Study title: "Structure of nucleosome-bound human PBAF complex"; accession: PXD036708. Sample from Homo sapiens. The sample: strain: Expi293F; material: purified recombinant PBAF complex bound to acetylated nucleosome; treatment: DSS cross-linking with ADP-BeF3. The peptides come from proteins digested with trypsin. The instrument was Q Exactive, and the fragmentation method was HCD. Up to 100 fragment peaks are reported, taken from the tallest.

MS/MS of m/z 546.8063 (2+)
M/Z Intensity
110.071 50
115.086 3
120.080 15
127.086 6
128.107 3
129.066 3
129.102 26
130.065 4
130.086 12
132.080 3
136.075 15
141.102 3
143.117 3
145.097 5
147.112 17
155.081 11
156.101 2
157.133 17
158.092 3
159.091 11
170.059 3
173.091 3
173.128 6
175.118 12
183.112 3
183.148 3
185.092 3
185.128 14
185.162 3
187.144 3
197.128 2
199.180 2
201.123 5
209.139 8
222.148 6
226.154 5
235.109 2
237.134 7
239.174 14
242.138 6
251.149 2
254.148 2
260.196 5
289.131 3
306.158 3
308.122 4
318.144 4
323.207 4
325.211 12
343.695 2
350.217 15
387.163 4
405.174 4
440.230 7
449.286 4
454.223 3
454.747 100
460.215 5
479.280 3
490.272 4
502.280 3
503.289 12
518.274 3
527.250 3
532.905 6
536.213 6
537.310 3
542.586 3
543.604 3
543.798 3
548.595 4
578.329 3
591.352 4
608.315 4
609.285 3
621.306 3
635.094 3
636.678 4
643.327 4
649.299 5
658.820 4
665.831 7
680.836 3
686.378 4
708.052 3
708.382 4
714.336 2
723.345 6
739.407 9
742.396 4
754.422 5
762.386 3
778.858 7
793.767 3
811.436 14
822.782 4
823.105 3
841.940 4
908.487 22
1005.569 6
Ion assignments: 147.112: y1 +K, 260.196: y2 +I, 591.352: y5 +SMI, 811.436: y7 +GY, 908.487: y8 +P, 454.747: y8²⁺, 185.128: b2 +IA, 129.102: y1-H2O, 130.086: y1-NH3, 157.133: a2, 308.122: internal GYS, 318.144: internal PGY, 405.174: internal PGYS, 536.213: internal PGYSM, 649.299: internal PGYSMI, 136.075: imm. Y
Top candidate: IAPGYSMIIK (prob. 99%)
Elemental formula: C51H85N11O13S
Error: -6.3 ppm
Share of listed intensity explained: 38%
Cleavages seen: 5 of 9
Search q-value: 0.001
Observed mass: 1091.598 Da
Order taken from the database: I1-A2, G4-Y5, S6-I8